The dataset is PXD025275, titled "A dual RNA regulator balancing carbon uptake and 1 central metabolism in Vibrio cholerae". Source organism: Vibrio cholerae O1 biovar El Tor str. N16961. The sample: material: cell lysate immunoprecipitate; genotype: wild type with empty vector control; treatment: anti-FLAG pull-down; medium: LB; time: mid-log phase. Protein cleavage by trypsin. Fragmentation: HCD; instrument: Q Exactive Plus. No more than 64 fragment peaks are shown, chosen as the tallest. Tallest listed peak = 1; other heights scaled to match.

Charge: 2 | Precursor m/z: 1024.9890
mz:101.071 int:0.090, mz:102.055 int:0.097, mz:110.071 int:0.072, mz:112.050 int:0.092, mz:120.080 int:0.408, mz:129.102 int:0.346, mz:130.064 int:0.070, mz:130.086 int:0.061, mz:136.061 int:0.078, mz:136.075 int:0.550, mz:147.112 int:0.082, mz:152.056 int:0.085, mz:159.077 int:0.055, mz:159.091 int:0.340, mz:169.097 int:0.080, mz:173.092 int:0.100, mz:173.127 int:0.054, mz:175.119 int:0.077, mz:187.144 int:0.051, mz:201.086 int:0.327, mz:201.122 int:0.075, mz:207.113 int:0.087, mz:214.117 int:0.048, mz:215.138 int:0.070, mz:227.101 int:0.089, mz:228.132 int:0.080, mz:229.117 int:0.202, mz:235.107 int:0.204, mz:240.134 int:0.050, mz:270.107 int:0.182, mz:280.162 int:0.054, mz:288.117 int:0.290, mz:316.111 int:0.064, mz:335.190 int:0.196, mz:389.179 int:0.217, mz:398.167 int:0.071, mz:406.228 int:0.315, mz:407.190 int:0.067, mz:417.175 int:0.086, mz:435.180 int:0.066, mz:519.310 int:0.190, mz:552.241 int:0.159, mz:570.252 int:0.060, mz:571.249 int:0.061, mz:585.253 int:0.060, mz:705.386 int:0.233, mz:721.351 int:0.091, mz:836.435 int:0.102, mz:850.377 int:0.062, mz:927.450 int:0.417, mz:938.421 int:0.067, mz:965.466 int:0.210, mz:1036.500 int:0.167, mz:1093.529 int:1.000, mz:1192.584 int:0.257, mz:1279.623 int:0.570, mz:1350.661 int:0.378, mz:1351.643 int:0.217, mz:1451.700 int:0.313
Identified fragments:
* 147.11 = y1 +K
* 335.19 = y3 +ST
* 406.23 = y4 +A
* 519.31 = y5 +L
* 705.39 = y6 +W
* 836.44 = y7 +M
* 965.47 = y8 +E
* 1036.50 = y9 +A
* 1093.53 = y10 +G
* 1192.58 = y11 +V
* 1279.62 = y12 +S
* 1350.66 = y13 +A
* 1451.70 = y14 +T
* 201.09 = b2 +AE
* 288.12 = b3 +S
* 435.18 = b4 +F
* 129.10 = y1-H2O
* 130.09 = y1-NH3
* 270.11 = b3-H2O
* 417.18 = b4-H2O
* 938.42 = b9-H2O
* 173.09 = a2
* 407.19 = a4
* 207.11 = internal SF-CO
* 228.13 = internal VGA
* 235.11 = internal SF
* 398.17 = internal SFY
* 102.06 = E immonium
* 120.08 = F immonium
* 136.08 = Y immonium
* 159.09 = W immonium
Interpretation: AESFYTASVGAEMWLASTK
Confidence in the match: very strong
Lower-ranked matches: none found
Modified residues: none
Monoisotopic mass: 2047.9561 Da
Error: +3.6 ppm
Intensity explained: 73%
Backbone bonds with an ion: 16 of 18
Source protein: Uncharacterized protein (VC_0381, Q9KUX7)
Protein positions: 23-41
Order not fixed by the main ion series: A1-E2, S17-T18